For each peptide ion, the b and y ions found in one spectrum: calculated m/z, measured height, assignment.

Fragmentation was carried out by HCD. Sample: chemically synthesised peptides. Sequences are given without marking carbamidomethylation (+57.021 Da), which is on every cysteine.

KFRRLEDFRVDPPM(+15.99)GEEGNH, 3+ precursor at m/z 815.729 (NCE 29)
156.077 120 <y(1)>; 270.120 10 <y(2)>; 327.141 20 <y(3)>; 456.184 10 <y(4)>; 473.267 80 <b(7)²⁺>;
642.248 10 <y(6)>; 674.386 20 <b(10)²⁺>; 731.899 999 <b(11)²⁺>; 750.830 50 <y(13)²⁺>; 945.526 60 <b(7)>;
983.389 210 <y(9)>; 1145.555 10 <b(19)²⁺>

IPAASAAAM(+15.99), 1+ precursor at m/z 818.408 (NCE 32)
166.053 559 <y(1)>; 211.144 390 <b(2)>; 237.090 809 <y(2)>; 282.181 450 <b(3)>; 308.127 400 <y(3)>;
353.218 589 <b(4)>; 379.165 200 <y(4)>; 440.250 490 <b(5)>; 466.197 240 <y(5)>; 511.287 819 <b(6)>;
537.234 130 <y(6)>; 582.325 999 <b(7)>; 653.362 450 <b(8)>; 705.324 519 <y(8)>

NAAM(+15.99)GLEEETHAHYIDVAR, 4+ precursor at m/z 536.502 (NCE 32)
175.119 240 <y(1)>; 186.087 450 <b(2)>; 246.156 60 <y(2)>; 257.124 190 <b(3)>; 287.171 30 <y(5)²⁺>;
345.224 390 <y(3)>; 361.189 90 <y(9)³⁺>; 394.872 50 <y(10)³⁺>; 404.160 50 <b(4)>; 437.233 110 <y(7)²⁺>;
460.251 549 <y(4)>; 461.181 50 <b(5)>; 472.751 130 <y(8)²⁺>; 523.915 60 <y(13)³⁺>; 541.281 240 <y(9)²⁺>;
561.609 40 <y(14)³⁺>; 573.336 330 <y(5)>; 580.616 90 <y(15)³⁺>; 591.804 400 <y(10)²⁺>; 629.628 200 <y(16)³⁺>;
653.307 100 <y(17)³⁺>; 656.326 240 <y(11)²⁺>; 656.963 50 <b(18)³⁺>; 720.847 599 <y(12)²⁺>; 736.399 300 <y(6)>;
785.368 999 <y(13)²⁺>; 841.910 230 <y(14)²⁺>; 870.421 939 <y(15)²⁺>; 873.458 320 <y(7)>; 944.495 240 <y(8)>;
1081.554 50 <y(9)>; 1182.601 30 <y(10)>